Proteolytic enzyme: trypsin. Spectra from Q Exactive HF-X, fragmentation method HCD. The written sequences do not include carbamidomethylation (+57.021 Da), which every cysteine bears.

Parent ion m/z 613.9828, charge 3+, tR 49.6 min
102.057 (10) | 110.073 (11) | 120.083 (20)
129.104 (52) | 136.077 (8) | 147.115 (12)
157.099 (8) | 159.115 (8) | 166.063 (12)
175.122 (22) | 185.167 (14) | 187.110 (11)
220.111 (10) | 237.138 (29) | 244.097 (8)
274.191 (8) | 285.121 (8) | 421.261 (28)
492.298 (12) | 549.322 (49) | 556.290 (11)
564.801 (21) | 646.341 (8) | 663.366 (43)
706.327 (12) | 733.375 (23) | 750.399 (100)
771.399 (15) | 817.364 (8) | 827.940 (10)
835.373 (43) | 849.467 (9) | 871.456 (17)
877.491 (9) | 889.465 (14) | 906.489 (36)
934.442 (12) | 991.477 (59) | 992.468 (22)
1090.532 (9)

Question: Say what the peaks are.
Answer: 750.399 -> y7+; 129.104 -> int(VG-CO); 549.322 -> y5+; 835.373 -> b6+; 663.366 -> y6+; 906.489 -> y9+; 421.261 -> y3+; 733.375 -> y7-NH3+; 175.122 -> y1+; 120.083 -> F immonium; 889.465 -> y9-NH3+; 492.298 -> y4+; 706.327 -> b5+; 934.442 -> b7+; 187.110 -> int(VS); 102.057 -> E immonium; 849.467 -> y8+; 1090.532 -> b9+; 646.341 -> y6-NH3+; 159.115 -> int(VS-CO); 817.364 -> b6-H2O+; 157.099 -> int(VG); 274.191 -> y2+

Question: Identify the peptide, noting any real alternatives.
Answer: KWFEDEVGVSNGAFVR
Estimated probability: 0.99

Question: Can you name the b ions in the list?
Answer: b5, b6, b7 and b9.